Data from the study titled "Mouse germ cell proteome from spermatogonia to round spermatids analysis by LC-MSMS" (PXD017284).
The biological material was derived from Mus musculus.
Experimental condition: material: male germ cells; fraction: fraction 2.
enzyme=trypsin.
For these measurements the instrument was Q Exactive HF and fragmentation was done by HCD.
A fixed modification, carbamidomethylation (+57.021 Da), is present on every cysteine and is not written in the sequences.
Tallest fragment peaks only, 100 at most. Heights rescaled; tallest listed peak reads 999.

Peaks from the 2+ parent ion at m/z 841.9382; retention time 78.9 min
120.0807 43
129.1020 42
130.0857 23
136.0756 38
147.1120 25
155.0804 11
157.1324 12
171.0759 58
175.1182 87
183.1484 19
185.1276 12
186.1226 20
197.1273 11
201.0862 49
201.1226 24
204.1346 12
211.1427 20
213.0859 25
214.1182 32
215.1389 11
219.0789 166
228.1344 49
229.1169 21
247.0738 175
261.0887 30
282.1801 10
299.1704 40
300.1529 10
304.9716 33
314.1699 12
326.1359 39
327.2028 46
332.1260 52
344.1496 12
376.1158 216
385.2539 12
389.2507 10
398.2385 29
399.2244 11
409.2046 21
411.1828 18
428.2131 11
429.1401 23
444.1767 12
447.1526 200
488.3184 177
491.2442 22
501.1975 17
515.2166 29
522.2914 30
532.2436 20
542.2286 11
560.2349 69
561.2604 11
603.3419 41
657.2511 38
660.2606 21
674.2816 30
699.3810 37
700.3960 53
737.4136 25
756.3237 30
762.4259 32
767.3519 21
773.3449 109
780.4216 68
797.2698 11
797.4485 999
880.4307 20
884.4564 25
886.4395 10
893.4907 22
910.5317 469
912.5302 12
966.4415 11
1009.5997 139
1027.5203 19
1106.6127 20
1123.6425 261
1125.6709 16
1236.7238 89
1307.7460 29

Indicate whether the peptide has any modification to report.
No, none.

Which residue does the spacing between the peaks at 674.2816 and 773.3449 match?
Gap 99.0633: valine (V), residue mass 99.0684.

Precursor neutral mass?
1681.862 Da = 2 × (m/z − 1.00728).

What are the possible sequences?
DMEALNVLPPDVLTR
Reliability: confident, 99%
Runners-up: none close

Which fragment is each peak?
- y1, 175.1182
- y3, 389.2507
- y4, 488.3184
- y5, 603.3419
- y6, 700.3960
- y7, 797.4485
- y7²⁺, 399.2244
- y8, 910.5317
- y9, 1009.5997
- y10, 1123.6425
- y11, 1236.7238
- b2, 247.0738
- b3, 376.1158
- b4, 447.1526
- b5, 560.2349
- b6, 674.2816
- b7, 773.3449
- b8, 886.4395
- y7-NH3, 780.4216
- y10-NH3, 1106.6127
- b4-H2O, 429.1401
- b5-H2O, 542.2286
- b6-NH3, 657.2511
- b7-NH3, 756.3237
- a2, 219.0789
- a5, 532.2436
- AL-CO internal, 157.1324
- LP-CO internal, 183.1484
- AL internal, 185.1276
- NV-CO internal, 186.1226
- LT-H2O internal, 197.1273
- EA internal, 201.0862
- LP internal, 211.1427
- PD internal, 213.0859
- NV internal, 214.1182
- LT internal, 215.1389
- LN internal, 228.1344
- ME internal, 261.0887
- ALN internal, 299.1704
- EAL internal, 314.1699
- LNV internal, 327.2028
- MEA internal, 332.1260
- ALNV internal, 398.2385
- PPDV internal, 409.2046
- EALN internal, 428.2131
- PPDVL internal, 522.2914

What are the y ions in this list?
y1, y3, y4, y5, y6, y7, y8, y9, y10 and y11.

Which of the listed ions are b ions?
b2, b3, b4, b5, b6, b7 and b8.

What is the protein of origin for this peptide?
Cysteine--tRNA ligase, cytoplasmic (Cars1, Q9ER72), residues 309 to 323.